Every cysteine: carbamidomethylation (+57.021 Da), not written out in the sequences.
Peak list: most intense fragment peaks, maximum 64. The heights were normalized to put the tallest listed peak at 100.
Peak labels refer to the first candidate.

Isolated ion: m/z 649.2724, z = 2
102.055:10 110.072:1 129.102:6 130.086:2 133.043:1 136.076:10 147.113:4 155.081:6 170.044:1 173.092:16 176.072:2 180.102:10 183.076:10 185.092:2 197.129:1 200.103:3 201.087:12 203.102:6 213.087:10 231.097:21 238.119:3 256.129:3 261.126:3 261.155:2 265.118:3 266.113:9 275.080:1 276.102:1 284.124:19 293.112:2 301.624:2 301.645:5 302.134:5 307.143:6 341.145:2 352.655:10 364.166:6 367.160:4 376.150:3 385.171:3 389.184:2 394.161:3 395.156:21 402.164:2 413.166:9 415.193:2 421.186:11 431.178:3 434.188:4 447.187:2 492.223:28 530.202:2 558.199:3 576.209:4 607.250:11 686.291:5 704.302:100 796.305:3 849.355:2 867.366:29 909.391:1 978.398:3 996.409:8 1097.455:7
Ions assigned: 147.113 y1 +K; 307.143 y2 +C; 364.166 y3 +G; 421.186 y4 +G; 492.223 y5 +A; 607.250 y6 +D; 704.302 y7 +P; 352.655 y7(2+); 867.366 y8 +Y; 434.188 y8(2+); 996.409 y9 +E; 1097.455 y10 +T; 201.087 b2 +EA; 302.134 b3 +T; 431.178 b4 +E; 129.102 y1-18; 130.086 y1-17; 686.291 y7-18; 849.355 y8-18; 978.398 y9-18; 183.076 b2-18; 284.124 b3-18; 413.166 b4-18; 102.055 a1; 173.092 a2; 185.092 internal-PD-28; 203.102 internal-TE-28; 213.087 internal-PD; 231.097 internal-TE; 261.126 internal-YP; 265.118 internal-EY-28; 275.080 internal-GGC; 293.112 internal-EY; 341.145 internal-PDAG; 376.150 internal-YPD; 394.161 internal-TEY; 447.187 internal-YPDA; 558.199 internal-PDAGGC; 133.043 immonium C(cam); 136.076 immonium Y
Peptide: EATEYPDAGGCK (very high, 99%)
PTMs: only the fixed ones | Chemical formula: C53H80N14O22S | Precursor mass error: +0.8 ppm | Intensity explained: 81% | Bond coverage: 10 of 11 | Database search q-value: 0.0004 | Residues the ladder does not order: E1-A2

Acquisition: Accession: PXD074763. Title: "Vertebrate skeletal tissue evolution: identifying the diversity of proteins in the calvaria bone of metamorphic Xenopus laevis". Origin (species): Xenopus laevis. Recorded for this sample: material: calvaria bone (frontoparietal); time: stage NF60 (metamorphic tadpole). The protein sample was treated with trypsin for digestion. Fragmentation: HCD; instrument: Q Exactive HF-X.